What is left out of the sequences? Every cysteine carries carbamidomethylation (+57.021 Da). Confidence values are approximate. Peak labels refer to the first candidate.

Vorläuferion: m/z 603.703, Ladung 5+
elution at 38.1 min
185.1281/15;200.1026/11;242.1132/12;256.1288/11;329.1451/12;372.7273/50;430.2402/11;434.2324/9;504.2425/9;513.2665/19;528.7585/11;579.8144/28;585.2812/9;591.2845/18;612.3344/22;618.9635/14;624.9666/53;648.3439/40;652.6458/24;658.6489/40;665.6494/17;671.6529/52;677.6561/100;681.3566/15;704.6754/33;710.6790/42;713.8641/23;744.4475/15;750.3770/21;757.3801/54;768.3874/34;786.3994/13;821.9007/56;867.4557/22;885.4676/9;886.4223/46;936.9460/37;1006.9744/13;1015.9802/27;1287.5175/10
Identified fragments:
b2 185.1281
AQ internal 200.1026
AQE internal 329.1451
y6²⁺ 372.7273
y7²⁺ 430.2402
b5 513.2665
y10²⁺ 579.8144
y15³⁺ 591.2845
b6 612.3344
y16³⁺ 624.9666
y11²⁺ 648.3439
y17³⁺ 658.6489
y18³⁺ 677.6561
b7-H2O 681.3566
y19³⁺ 710.6790
y12²⁺ 713.8641
y6 744.4475
y13²⁺ 757.3801
b8-H2O 768.3874
b8 786.3994
y14²⁺ 821.9007
b9-H2O 867.4557
b9 885.4676
y15²⁺ 886.4223
y16²⁺ 936.9460
y18-H2O²⁺ 1006.9744
y18²⁺ 1015.9802
Candidates, best first:
1) LAAQEVSSVVGTTEESMHAVEDGKRVER	99%
Modifications: none
Chemical formula: C124H208N38O47S
Monoisotopic mass: 3013.4775 Da
Intensity explained: 78%
Bond coverage: 16 of 27
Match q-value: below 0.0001
From protein: Oxidoreductase-like domain-containing protein (CTHT_0044890, G0S982)
Species: Chaetomium thermophilum
Order not fixed by the main ion series: L1-A2, A3-E5, A19-E21, G23-R28

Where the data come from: The material is from Thermochaetoides thermophila. Sample conditions: material: purified mitochondrial complex I. The peptides result from digestion with trypsin. Fragment spectra were generated by HCD and measured on Orbitrap Fusion Lumos.